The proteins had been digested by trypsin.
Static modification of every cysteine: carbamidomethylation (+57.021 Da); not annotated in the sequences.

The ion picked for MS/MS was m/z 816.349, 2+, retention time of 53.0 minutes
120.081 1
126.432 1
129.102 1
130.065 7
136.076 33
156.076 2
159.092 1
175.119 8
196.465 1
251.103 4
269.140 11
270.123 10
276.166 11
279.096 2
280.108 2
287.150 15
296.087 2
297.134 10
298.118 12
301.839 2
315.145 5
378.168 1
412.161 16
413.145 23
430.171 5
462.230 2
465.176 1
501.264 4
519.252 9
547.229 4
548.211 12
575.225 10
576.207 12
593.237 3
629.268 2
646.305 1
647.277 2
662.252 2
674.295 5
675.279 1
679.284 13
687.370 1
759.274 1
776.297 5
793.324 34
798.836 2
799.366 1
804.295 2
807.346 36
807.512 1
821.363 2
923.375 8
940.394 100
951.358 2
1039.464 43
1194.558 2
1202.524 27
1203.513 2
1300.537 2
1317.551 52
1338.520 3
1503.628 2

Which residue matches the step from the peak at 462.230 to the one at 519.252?
The match is glycine (G): gap 57.022, residue mass 57.021.

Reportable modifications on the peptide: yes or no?
Nope.

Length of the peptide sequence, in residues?
Residues: 13.

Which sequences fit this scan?
QWDYVFNCGGETR, probability 99%

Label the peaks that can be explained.
imm(F) at 120.081, imm(Y) at 136.076, imm(W) at 159.092, y1 at 175.119, int DY-CO at 251.103, y2 at 276.166, int DY at 279.096, a2 at 287.150, b2-H2O at 297.134, b2-NH3 at 298.118, b2 at 315.145, int DYV at 378.168, b3-H2O at 412.161, b3-NH3 at 413.145, b3 at 430.171, y4 at 462.230, int WDY at 465.176, y5 at 519.252, b4-H2O at 575.225, b4-NH3 at 576.207, b4 at 593.237, y6-NH3 at 662.252, b5-H2O at 674.295, b5-NH3 at 675.279, y6 at 679.284, y7-NH3 at 776.297, y7 at 793.324, precursor-H2O++ at 807.346, b6-H2O at 821.363, y8-NH3 at 923.375, y8 at 940.394, y9 at 1039.464, y10 at 1202.524, y11 at 1317.551, b11-H2O at 1338.520, y12 at 1503.628

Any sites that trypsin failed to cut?
No missed cleavages.

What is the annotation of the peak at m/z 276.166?
You are looking at y2 at m/z 276.166, which corresponds to the last 2 residues (TR), charge 1+.